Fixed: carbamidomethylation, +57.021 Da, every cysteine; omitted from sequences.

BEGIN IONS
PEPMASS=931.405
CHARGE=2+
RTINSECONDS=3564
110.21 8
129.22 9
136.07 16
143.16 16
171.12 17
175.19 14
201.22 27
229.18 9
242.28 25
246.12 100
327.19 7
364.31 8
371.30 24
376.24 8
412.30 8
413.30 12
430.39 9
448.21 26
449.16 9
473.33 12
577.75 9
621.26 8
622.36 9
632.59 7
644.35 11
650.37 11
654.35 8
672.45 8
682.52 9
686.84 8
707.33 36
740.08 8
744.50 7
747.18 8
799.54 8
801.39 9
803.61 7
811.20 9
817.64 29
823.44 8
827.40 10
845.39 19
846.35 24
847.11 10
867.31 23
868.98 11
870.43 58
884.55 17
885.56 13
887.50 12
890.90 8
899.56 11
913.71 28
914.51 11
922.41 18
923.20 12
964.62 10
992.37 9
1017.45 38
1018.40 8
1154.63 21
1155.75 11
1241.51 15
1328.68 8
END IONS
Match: GLAEYSSHFYGSDSDAR [0.99]
Modified residues: none
Monoisotopic mass: 1860.7915 Da
Matched intensity: 57%
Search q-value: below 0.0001
Measured neutral mass: 1860.795 Da
Assignments: 246.12 y2; 870.43 y8; 1017.45 y9; 707.33 y7; 448.21 y4; 242.28 b3; 846.35 y15++; 371.30 b4; 1154.63 y10; 845.39 b8; 922.41 precursor-H2O++; 171.12 b2; 143.16 a2; 136.07 Imm-Y; 1241.51 y11; 175.19 y1; 650.37 y6; 1155.75 y10 isotope; 827.40 b8-H2O; 992.37 b9; 449.16 y4 isotope; 577.75 y10++; 229.18 y2-NH3; 110.21 Imm-H; 1328.68 y12; 621.26 b6; 1018.40 y9 isotope

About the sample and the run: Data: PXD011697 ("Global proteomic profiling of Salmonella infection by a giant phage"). In terms of species, the sample is from Salmonella phage SPN3US. Sample details: material: cells; medium: M9CA medium with glucose. The protein sample was treated with trypsin for digestion. The instrument in this experiment was Orbitrap Fusion Lumos. Fragment masses are of low resolution, good to about 0.5 m/z.